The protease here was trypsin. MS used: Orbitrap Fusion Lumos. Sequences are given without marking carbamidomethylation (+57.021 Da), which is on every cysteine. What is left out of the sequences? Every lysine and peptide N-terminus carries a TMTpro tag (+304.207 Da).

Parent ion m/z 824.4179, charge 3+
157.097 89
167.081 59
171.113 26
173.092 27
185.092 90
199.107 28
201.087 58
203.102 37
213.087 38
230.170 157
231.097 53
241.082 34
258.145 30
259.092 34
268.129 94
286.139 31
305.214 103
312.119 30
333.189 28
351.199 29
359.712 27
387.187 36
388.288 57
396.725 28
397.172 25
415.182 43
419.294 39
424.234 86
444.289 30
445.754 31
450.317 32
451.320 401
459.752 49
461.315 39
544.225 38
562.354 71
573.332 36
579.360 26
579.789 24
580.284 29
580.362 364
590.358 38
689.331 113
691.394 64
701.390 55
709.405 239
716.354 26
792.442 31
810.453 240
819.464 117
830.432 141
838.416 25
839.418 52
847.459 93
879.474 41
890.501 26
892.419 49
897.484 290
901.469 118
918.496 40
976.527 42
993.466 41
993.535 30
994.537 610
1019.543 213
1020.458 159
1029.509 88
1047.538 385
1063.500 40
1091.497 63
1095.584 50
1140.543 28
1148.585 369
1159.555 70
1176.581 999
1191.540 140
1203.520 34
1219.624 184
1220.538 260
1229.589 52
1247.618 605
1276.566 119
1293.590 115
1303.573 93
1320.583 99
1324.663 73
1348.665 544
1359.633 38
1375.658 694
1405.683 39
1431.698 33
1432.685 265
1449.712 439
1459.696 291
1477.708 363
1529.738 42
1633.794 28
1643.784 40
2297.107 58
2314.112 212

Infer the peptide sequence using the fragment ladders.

For precursor m/z 824.4179 and charge 3+: neutral mass 2470.232 Da.

y ladder (C-terminus first), start = water + proton (19.018):
y1 451.320: +432.302 = K(+304.21)
y2 580.362: +129.042 = E
y3 709.405: +129.043 = E
y4 810.453: +101.048 = T
y5 897.484: +87.031 = S
y6 994.537: +97.053 = P
y7 1095.584: +101.047 = T
Subtracting the last y ion from MH+: 1375.66 = a stretch that the mass alone does not identify

b fragments, read from the N-terminus, starting with one proton (1.007):
b1 461.315: +460.308 = R with the terminal +304.21
b2 590.358: +129.043 = E
b4 847.459: +257.101 = a gap consistent with A + W, or C(+57.02) + P, or E + Q
b5 918.496: +71.037 = A
b6 1047.538: +129.042 = E
b7 1176.581: +129.043 = E
b8 1247.618: +71.037 = A
b10 1477.708: +230.090 = a gap consistent with E + T, or M + V

Between the cleavages of b 1247.618 and y 1095.584, by the precursor mass: 129.04 = E

The steps fix RE{257.101}AEEAETPSTEEK, where a mass stands for residues that they leave open.

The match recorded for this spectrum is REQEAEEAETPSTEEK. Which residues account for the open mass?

QE weighs 257.101, for the gap of 257.101.
Whole peptide: calculated 2470.232 Da, measured 2470.232.

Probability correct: 0.99
Annotation: 451.320 y1, 580.362 y2, 709.405 y3, 810.453 y4, 897.484 y5, 994.537 y6, 1095.584 y7, 461.315 b1, 590.358 b2, 359.712 b3^2+, 847.459 b4, 424.234 b4^2+, 918.496 b5, 459.752 b5^2+, 1047.538 b6, 1176.581 b7, 1247.618 b8, 1477.708 b10, 562.354 y2-H2O, 691.394 y3-H2O, 792.442 y4-H2O, 396.725 y4-H2O^2+, 879.474 y5-H2O, 976.527 y6-H2O, 573.332 b2-NH3, 701.390 b3-NH3, 351.199 b3-NH3^2+, 830.432 b4-NH3, 901.469 b5-NH3, 1159.555 b7-NH3, 579.789 b7-H2O^2+, 580.284 b7-NH3^2+, 1359.633 b9-NH3, 1459.696 b10-H2O, 1643.784 b12-H2O, 819.464 a4, 890.501 a5, 1019.543 a6, 1148.585 a7, 1219.624 a8, 1449.712 a10, 157.097 int(PS-CO), 167.081 int(PS-H2O), 171.113 int(TP-CO), 173.092 int(EA-CO), 185.092 int(PS), 199.107 int(TP), 201.087 int(EA), 203.102 int(ET-CO), 213.087 int(ET-H2O), 231.097 int(ET), 241.082 int(EE-H2O), 259.092 int(EE), 268.129 int(TPS-H2O), 286.139 int(TPS), 387.187 int(TPST), 415.182 int(ETPS), 544.225 int(PSTEE), 305.214 whole tag